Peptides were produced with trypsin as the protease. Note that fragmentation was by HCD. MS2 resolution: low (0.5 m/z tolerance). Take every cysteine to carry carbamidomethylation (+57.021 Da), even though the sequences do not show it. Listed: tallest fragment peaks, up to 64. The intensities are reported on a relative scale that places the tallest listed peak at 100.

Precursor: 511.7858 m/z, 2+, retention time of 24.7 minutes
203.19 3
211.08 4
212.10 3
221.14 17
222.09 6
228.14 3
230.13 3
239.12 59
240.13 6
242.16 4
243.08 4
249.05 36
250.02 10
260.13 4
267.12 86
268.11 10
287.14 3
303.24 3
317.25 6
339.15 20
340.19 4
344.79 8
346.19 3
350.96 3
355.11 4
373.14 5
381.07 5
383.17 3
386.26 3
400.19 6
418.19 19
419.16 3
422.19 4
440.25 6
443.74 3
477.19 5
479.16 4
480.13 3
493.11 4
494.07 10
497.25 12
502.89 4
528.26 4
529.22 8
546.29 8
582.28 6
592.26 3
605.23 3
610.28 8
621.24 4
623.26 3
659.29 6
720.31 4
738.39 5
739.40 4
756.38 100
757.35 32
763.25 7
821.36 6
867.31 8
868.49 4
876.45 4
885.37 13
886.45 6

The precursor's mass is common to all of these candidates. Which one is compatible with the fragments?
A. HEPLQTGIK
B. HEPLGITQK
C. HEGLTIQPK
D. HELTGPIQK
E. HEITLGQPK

Candidate A, HEPLQTGIK. Matching the b and y ions to the spectrum gives 15 for A, 10 for B, 6 for C, 6 for D and 5 for E.

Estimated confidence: 0.99
Marked peaks:
m/z 239.12: a2
m/z 242.16: y2-H2O
m/z 249.05: b2-H2O
m/z 260.13: y2
m/z 267.12: b2
m/z 317.25: y3
m/z 344.79: b6-H2O²⁺
m/z 346.19: b3-H2O
m/z 400.19: y4-H2O
m/z 418.19: y4
m/z 419.16: y4 isotope
m/z 477.19: b4
m/z 528.26: y5-H2O
m/z 529.22: y5-NH3
m/z 546.29: y5
m/z 605.23: b5
m/z 659.29: y6
m/z 738.39: y7-H2O
m/z 756.38: y7
m/z 757.35: y7 isotope
m/z 763.25: b7
m/z 876.45: b8
m/z 885.37: y8
m/z 886.45: y8 isotope